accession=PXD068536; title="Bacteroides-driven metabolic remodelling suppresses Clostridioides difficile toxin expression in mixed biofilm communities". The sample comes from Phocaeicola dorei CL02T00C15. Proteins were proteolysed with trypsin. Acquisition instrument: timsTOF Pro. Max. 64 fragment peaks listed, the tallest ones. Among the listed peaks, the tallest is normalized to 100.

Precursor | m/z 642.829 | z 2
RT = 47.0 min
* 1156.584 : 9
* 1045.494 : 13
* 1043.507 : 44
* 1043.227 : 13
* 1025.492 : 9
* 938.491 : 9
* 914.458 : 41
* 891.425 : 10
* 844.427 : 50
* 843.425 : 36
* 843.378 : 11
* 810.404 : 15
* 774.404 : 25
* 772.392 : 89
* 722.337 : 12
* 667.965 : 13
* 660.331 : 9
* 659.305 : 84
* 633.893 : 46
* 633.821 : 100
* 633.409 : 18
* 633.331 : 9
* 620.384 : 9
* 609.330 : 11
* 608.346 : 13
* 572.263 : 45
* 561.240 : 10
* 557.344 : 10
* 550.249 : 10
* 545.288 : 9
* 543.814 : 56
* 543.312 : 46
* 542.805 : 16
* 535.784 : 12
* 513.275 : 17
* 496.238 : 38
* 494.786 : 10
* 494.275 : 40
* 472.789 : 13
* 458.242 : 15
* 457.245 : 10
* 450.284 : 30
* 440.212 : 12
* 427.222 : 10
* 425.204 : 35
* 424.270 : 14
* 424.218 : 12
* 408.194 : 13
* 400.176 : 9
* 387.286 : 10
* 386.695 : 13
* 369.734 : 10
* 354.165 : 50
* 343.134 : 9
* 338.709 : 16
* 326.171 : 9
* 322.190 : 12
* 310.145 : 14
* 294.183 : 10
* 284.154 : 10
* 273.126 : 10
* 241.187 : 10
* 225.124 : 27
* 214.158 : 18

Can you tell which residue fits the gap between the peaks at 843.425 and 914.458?
Gap 71.033: alanine (A), residue mass 71.037.

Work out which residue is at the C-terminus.
Lysine, K.

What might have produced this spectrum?
1) QLEAAISDYFK | very high

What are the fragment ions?
mz,ion
214.158,a2
225.124,b2-NH3
294.183,y2
354.165,b3-NH3
386.695,y6(2+)
424.218,b4-H2O
425.204,b4-NH3
440.212,y3-NH3
457.245,y3
496.238,b5-NH3
513.275,b5
572.263,y4
608.346,b6-H2O
609.330,b6-NH3
633.821,precursor-H2O(2+)
659.305,y5
772.392,y6
810.404,b8-H2O
843.425,y7
914.458,y8
1025.492,y9-H2O
1043.507,y9
1156.584,y10

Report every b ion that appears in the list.
b5.

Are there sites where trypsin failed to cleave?
None.